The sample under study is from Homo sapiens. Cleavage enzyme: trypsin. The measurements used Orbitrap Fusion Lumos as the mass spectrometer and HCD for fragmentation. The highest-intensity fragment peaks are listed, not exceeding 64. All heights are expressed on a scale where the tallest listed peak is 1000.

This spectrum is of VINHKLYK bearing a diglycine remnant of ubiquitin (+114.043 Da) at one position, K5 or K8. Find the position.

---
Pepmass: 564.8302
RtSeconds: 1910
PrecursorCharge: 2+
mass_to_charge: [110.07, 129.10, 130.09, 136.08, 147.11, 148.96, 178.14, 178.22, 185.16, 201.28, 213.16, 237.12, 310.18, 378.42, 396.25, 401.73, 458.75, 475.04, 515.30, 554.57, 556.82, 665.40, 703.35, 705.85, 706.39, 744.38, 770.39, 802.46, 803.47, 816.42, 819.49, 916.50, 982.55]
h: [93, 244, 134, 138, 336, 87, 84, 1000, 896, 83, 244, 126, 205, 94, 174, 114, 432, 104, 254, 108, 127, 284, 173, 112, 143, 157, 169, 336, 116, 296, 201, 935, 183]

There is a fit between y1+ at 147.11, b6+ at 819.49 and b7+ at 982.55 and K5, and none between y1+ at 147.11, b6+ at 819.49 and b7+ at 982.55 and K8. So it is K5: VINHK(gg)LYK.

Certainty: 99%
Fragment annotation: 916.50: y6+ | 185.16: a2+ | 458.75: y6++ | 147.11: y1+ | 802.46: y5+ | 665.40: y4+ | 515.30: y7++ | 129.10: y1-H2O+ | 213.16: b2+ | 310.18: y2+ | 819.49: b6+ | 982.55: b7+ | 706.39: b5+ | 136.08: imm Y | 130.09: y1-NH3+ | 401.73: y5++ | 110.07: imm H